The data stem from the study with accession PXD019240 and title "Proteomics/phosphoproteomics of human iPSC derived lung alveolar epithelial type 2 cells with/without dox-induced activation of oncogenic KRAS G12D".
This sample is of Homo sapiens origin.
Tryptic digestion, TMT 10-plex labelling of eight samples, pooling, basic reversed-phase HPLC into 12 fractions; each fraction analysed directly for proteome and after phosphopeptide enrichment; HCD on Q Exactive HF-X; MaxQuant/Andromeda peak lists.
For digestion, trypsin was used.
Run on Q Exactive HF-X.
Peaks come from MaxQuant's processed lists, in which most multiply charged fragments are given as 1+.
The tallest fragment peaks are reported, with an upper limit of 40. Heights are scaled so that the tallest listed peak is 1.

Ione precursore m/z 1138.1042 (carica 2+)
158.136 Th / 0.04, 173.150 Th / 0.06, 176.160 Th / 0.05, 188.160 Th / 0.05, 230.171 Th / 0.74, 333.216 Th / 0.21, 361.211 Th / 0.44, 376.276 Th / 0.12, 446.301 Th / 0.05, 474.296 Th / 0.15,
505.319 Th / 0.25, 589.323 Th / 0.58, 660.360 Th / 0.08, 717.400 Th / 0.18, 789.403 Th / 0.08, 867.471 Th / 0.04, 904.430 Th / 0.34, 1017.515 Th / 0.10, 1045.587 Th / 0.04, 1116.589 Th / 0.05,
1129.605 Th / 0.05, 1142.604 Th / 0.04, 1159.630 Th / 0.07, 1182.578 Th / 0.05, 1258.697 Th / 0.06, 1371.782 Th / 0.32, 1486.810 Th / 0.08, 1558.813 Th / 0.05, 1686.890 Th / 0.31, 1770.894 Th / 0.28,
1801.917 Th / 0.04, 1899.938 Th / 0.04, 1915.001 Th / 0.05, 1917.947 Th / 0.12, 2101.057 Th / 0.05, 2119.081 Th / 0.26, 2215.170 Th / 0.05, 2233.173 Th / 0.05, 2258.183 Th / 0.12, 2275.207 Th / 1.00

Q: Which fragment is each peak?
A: 376.276 y1 | 505.319 y2 | 717.400 y4 | 1045.587 y7 | 1159.630 y8 | 1258.697 y9 | 1371.782 y10 | 1486.810 y11 | 1686.890 y13 | 1801.917 y14 | 1915.001 y15 | 361.211 b1 | 474.296 b2 | 589.323 b3 | 660.360 b4 | 789.403 b5 | 904.430 b6 | 1017.515 b7 | 1116.589 b8 | 1558.813 b12 | 1770.894 b14 | 1899.938 b15 | 1142.604 y8-NH3 | 333.216 a1 | 446.301 a2 | 2275.207 prec | 230.171 tag ion

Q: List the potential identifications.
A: [+229.1629]-MLDAEDIVNTARPDEK[+229.1629] - confident

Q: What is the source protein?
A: Alpha-actinin-4 (ACTN4, O43707), residues 240 to 255.

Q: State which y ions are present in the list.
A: y1, y2, y4, y7, y8, y9, y10, y11, y13, y14 and y15.